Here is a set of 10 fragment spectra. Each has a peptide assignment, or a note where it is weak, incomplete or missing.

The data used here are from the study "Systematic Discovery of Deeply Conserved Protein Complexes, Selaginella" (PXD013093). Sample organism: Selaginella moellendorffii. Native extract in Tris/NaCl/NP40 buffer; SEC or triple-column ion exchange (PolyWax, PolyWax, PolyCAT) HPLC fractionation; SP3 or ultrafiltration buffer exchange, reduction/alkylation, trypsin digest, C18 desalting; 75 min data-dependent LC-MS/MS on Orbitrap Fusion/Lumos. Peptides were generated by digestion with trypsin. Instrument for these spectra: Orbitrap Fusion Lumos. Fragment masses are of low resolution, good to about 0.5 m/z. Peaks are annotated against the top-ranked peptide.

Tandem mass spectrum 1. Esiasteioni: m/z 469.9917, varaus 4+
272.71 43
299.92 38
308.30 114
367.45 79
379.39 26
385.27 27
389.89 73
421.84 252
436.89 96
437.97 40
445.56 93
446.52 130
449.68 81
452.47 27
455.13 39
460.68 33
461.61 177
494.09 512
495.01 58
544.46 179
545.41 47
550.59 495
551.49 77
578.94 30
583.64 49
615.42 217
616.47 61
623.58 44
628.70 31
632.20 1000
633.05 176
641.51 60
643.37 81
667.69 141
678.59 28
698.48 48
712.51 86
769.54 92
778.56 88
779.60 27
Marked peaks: 632.20 y10^2+ or b11^2+ | 494.09 y8^2+ | 550.59 y9^2+ | 421.84 y10^3+ | 615.42 y5 or b6 | 544.46 b5 | 667.69 y11^2+ | 446.52 b8^2+ | 308.30 b6^2+ or y5^2+ | 436.89 y7^2+ | 445.56 y11^3+ | 769.54 b14-H2O^2+ | 778.56 b7 or b14^2+ | 389.89 b7^2+ | 545.41 b5 isotope | 379.39 y3
Shortlist:
1) KSEQAAYLNWAVHGFR [99%]
Chemical formula: C86H125N25O23 | Explained intensity: 71%

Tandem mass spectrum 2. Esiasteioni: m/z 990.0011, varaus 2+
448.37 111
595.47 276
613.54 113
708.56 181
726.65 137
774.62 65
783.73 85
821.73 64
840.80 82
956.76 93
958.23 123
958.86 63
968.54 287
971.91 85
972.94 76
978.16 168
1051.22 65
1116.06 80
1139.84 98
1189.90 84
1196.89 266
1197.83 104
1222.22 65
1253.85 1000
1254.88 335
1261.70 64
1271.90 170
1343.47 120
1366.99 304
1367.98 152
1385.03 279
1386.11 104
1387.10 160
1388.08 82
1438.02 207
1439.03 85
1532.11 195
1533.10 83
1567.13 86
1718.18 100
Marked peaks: 1253.85 y11 | 1254.88 y11 isotope | 1366.99 y12 | 1385.03 b14 | 595.47 y4 or b6-H2O | 1196.89 y10 | 1438.02 y13 | 1532.11 b15 | 708.56 y5 or b7-H2O | 1271.90 b13 | 726.65 b7 | 613.54 b6 | 448.37 y3 | 1197.83 y10 isotope | 1386.11 b14 isotope | 1718.18 b16 | 1139.84 y9 | 1567.13 y14 | 1439.03 y13 isotope | 783.73 b8 | 1533.10 b15 isotope | 840.80 b9 or y15^2+ | 821.73 y6
Shortlist:
1) LGEIEALGGM(+15.99)GNLLFWDK [99%]
Chemical formula: C90H139N21O27S | Explained intensity: 71%

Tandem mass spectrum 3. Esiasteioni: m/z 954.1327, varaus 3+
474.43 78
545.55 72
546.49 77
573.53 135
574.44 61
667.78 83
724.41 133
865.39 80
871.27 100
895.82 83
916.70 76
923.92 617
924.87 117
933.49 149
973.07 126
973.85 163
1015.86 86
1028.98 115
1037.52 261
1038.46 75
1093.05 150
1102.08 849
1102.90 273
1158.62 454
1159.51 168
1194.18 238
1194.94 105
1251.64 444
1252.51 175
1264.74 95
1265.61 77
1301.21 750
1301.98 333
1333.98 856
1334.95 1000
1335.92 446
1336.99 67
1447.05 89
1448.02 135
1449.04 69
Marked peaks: 923.92 y18^2+ | 1158.62 y11 | 1159.51 y11 isotope | 973.07 y19^2+ | 546.49 b5
Shortlist:
1) LM(+15.99)VDAIEQVGGIFVITADHGNAEDMAK [60%]
2) anything else [40%]

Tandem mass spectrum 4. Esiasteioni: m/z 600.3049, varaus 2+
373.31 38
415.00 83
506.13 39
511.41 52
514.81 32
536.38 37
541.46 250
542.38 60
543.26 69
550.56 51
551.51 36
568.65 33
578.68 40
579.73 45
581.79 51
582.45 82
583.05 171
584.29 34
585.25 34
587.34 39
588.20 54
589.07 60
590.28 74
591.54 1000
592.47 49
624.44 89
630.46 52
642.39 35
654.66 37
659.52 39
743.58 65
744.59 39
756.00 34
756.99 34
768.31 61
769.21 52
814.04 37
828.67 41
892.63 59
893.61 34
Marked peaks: 591.54 p-H2O^2+ | 541.46 y5 | 542.38 y5 isotope | 373.31 y3
Shortlist:
1) QADSGSLPAPTR [90%]
Chemical formula: C49H82N16O19 | Explained intensity: 42%

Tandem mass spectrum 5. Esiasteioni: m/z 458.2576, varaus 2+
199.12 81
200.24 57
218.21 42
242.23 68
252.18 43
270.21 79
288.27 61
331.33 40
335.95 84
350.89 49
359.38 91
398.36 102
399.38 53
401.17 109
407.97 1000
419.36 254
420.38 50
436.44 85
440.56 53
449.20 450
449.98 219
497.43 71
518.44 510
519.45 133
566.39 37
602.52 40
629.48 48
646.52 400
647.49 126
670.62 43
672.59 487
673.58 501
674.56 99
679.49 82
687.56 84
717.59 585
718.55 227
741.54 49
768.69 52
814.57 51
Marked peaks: 407.97 y7^2+ | 717.59 y6 | 518.44 y4 | 449.20 p-H2O^2+ | 646.52 y5 | 419.36 y3 | 718.55 y6 isotope | 519.45 y4 isotope | 647.49 y5 isotope | 398.36 b4 | 359.38 y6^2+ | 199.12 b2 | 270.21 b3 | 497.43 b5 | 242.23 a3 | 288.27 y2 | 814.57 y7 | 420.38 y3 isotope | 741.54 b7 | 629.48 y5-NH3 | 252.18 b3-H2O
Shortlist:
1) TPAQVMLR [99%]
Chemical formula: C39H70N12O11S | Explained intensity: 67%

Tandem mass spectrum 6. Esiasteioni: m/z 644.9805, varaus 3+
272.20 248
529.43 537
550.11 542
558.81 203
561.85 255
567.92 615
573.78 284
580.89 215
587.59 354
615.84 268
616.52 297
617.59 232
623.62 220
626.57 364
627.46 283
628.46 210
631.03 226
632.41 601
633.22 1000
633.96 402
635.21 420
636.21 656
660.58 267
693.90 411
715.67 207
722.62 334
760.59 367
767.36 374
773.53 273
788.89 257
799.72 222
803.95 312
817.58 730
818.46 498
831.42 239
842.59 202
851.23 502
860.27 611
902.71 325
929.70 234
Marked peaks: 817.58 y9 | 860.27 y17^2+ | 550.11 b10-H2O^2+ | 529.43 y5 | 818.46 y9 isotope | 767.36 b16^2+ | 760.59 y8 | 587.59 b11^2+ | 722.62 b15-H2O^2+ | 902.71 b8 | 616.52 y6 | 773.53 b7 | 615.84 b12^2+ | 660.58 b6 | 272.20 y2 | 831.42 b17^2+ | 580.89 y12^2+ | 558.81 b10^2+
Shortlist:
1) VDPSNFLETLGGSSGAEPR [99%]
Chemical formula: C82H129N23O31 | Explained intensity: 45%

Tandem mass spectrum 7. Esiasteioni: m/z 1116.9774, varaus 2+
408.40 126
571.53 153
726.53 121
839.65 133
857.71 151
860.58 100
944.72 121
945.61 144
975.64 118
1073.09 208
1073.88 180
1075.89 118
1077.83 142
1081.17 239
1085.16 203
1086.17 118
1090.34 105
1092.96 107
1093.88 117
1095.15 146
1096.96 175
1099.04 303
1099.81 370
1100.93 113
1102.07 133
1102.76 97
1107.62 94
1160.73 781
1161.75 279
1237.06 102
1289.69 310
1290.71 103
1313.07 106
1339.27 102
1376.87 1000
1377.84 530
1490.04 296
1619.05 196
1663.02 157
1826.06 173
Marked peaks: 1376.87 y13 | 1160.73 y11 | 1377.84 y13 isotope | 1289.69 y12 | 1490.04 y14 | 1161.75 y11 isotope | 1619.05 y15 | 1826.06 b16 | 1663.02 b15 | 571.53 y5 | 857.71 b7 | 839.65 b7-H2O | 408.40 y4 | 726.53 b6-H2O | 944.72 b8 | 975.64 y9 | 1290.71 y12 isotope | 860.58 y8 | 1102.76 a10
Shortlist:
1) EQLDEEISEGQDM(+15.99)AAYSSSK [90%]
Chemical formula: C90H141N23O41S | Explained intensity: 60% | Organism: Selaginella moellendorffii

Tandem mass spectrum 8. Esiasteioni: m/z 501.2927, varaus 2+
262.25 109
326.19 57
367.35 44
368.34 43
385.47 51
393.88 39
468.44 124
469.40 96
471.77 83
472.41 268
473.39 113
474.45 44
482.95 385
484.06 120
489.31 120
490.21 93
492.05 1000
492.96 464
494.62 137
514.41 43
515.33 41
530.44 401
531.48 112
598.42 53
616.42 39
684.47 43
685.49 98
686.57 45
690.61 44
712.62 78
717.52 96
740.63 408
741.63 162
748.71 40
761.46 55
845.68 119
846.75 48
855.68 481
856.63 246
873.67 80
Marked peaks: 492.05 p-H2O^2+ | 855.68 b7 | 740.63 b6 | 530.44 b4 | 472.41 y4 | 856.63 b7 isotope | 741.63 b6 isotope | 845.68 y7 | 473.39 y4 isotope | 531.48 b4 isotope | 262.25 y2 | 712.62 a6 | 846.75 y7 isotope
Shortlist:
1) RPYIPLDK [99%]
Chemical formula: C47H76N12O12 | Explained intensity: 58%

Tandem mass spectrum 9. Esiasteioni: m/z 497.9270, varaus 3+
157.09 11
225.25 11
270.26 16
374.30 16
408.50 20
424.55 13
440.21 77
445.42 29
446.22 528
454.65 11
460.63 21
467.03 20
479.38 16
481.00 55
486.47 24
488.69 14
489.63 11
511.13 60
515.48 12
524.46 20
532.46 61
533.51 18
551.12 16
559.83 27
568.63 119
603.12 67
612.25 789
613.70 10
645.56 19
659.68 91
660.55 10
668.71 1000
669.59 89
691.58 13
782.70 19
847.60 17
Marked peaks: 668.71 y13^2+ | 612.25 y12^2+ | 446.22 y13^3+ | 568.63 y11^2+ | 659.68 b14^2+ or y13-H2O^2+ | 603.12 y12-H2O^2+ | 532.46 y6 | 511.13 y10^2+ | 481.00 b9^2+ | 445.42 y5 | 460.63 y9^2+ | 408.50 y12^3+ | 524.46 b10^2+ | 645.56 y7 | 533.51 y6 isotope | 847.60 b8
Shortlist:
1) GVISDTHHLSAGAAR [99%]
Chemical formula: C62H102N22O21 | Explained intensity: 87%

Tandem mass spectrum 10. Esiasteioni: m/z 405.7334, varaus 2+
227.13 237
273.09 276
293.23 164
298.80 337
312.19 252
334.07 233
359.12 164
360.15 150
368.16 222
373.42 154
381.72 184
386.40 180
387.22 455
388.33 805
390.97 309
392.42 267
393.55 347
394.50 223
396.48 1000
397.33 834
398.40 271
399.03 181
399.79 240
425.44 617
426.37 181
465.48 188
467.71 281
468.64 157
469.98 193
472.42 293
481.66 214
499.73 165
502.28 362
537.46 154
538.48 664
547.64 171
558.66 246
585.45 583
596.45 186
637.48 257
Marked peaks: 396.48 p-H2O^2+ | 538.48 y4 | 425.44 y3 | 273.09 b4 | 312.19 y2 | 368.16 b5-H2O | 426.37 y3 isotope | 386.40 b5
Shortlist:
1) SGGALLHR [95%]
Chemical formula: C34H59N13O10 | Explained intensity: 27%